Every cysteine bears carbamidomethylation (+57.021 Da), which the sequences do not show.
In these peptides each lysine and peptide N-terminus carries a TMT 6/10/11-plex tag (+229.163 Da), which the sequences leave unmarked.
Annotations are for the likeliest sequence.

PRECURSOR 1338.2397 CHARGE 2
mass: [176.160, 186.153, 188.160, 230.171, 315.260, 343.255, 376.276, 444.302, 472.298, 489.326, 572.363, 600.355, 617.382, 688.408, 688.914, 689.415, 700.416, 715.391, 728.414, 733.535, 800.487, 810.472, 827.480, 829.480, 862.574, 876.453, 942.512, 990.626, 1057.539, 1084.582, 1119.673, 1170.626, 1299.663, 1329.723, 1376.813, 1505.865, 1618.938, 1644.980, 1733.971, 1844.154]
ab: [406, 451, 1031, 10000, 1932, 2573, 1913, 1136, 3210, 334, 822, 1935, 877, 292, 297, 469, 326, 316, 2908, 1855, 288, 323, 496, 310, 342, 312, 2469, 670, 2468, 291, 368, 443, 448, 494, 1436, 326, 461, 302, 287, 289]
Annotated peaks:
| m/z | ion |
|---|---|
| 230.171 | intact tag |
| 315.260 | a1 |
| 343.255 | b1 |
| 376.276 | y1 |
| 444.302 | a2 |
| 472.298 | b2 |
| 572.363 | a3 |
| 600.355 | b3 |
| 688.914 | y8^2+ |
| 689.415 | y8^2+ M+1 |
| 700.416 | a4 |
| 728.414 | b4 |
| 733.535 | y2 |
| 827.480 | b5 |
| 862.574 | y3 |
| 942.512 | b6 |
| 990.626 | y4 |
| 1057.539 | b7 |
| 1119.673 | y5 |
| 1170.626 | b8 |
| 1299.663 | b9 |
| 1329.723 | prec-17^2+ |
| 1376.813 | y8 |
| 1505.865 | y9 |
| 1618.938 | y10 |
| 1733.971 | y11 |
Interpretation: LEQQVDDLEGSLEQEKK [near certain, 99%]
PTMs: only the fixed ones | Chemical formula: C107[13C]12H198N25[15N]3O40 | Monoisotopic mass: 2674.4634 Da | Precursor mass error: +0.5 ppm | Cleavages seen: 14 of 16 | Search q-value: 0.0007

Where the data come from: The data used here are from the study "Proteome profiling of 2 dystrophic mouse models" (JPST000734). The sample derives from Mus musculus. Conditions of this sample: strain: C57BL/6 background; material: tibialis anterior muscle; health: mixed: healthy and Duchenne muscular dystrophy models; time: 80 weeks of age; multiplexed genotypes: wild type, mdx, mdx52 (3 mice each); fraction: IEF fraction 27. The digest was prepared with trypsin. Fragmentation: HCD; instrument: Q Exactive.